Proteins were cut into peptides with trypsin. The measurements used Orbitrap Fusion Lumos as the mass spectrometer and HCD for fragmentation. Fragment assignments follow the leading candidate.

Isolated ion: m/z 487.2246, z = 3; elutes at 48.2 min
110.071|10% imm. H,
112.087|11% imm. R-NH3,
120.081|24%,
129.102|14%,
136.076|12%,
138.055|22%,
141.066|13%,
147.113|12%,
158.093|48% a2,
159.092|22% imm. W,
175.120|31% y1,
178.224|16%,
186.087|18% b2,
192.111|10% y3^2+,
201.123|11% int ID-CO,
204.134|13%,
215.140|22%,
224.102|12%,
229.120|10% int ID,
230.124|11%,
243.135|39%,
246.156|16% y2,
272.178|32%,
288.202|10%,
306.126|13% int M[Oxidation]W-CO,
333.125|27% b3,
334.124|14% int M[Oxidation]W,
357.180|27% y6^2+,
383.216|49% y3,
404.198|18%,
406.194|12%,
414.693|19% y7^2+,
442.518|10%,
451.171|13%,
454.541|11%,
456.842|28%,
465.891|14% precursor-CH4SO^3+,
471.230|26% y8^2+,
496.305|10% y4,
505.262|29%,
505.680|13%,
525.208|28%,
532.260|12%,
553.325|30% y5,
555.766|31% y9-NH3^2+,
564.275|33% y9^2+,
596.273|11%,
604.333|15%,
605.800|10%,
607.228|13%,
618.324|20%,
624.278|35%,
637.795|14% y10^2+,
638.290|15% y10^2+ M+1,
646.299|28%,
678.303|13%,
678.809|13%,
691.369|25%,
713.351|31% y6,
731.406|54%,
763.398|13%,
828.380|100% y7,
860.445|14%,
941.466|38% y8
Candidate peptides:
1) NAM[Oxidation]WIDC[Carbamidomethyl]GIHAR | confident, 99%
Explained intensity: 50%
Precursor neutral mass: 1458.652 Da